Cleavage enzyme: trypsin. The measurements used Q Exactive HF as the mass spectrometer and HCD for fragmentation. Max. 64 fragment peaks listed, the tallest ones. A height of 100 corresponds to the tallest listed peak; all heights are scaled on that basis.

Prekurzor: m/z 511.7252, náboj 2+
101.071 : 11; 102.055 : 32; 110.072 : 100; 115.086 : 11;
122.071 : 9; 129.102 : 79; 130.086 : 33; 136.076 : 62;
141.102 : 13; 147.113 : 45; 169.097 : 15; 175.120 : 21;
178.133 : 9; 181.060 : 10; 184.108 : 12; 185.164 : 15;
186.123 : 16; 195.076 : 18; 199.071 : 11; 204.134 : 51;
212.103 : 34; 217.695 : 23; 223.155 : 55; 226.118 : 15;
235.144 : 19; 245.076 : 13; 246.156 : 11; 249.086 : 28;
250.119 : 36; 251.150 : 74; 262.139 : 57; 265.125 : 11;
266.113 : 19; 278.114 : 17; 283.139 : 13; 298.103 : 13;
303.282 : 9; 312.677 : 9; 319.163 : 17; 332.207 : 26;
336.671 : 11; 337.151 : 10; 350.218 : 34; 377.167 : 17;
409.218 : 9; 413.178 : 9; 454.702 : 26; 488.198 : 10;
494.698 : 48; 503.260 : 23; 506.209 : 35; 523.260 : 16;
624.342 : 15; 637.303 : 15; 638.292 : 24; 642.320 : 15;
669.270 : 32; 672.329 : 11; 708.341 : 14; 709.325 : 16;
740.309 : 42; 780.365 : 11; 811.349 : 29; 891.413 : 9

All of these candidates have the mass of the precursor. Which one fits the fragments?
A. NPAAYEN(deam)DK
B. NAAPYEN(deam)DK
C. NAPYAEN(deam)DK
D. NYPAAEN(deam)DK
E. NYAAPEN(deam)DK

Option: A; peptide: NPAAYEN(deam)DK.

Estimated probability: 99%
Identified fragments: 147.113 (y1), 262.139 (y2), 377.167 (y3), 506.209 (y4), 669.270 (y5), 740.309 (y6), 811.349 (y7), 454.702 (y8 2+), 212.103 (b2), 283.139 (b3), 129.102 (y1-H2O), 130.086 (y1-NH3), 488.198 (y4-H2O), 195.076 (b2-NH3), 266.113 (b3-NH3), 337.151 (b4-NH3), 184.108 (a2), 102.055 (Imm-E), 136.076 (Imm-Y)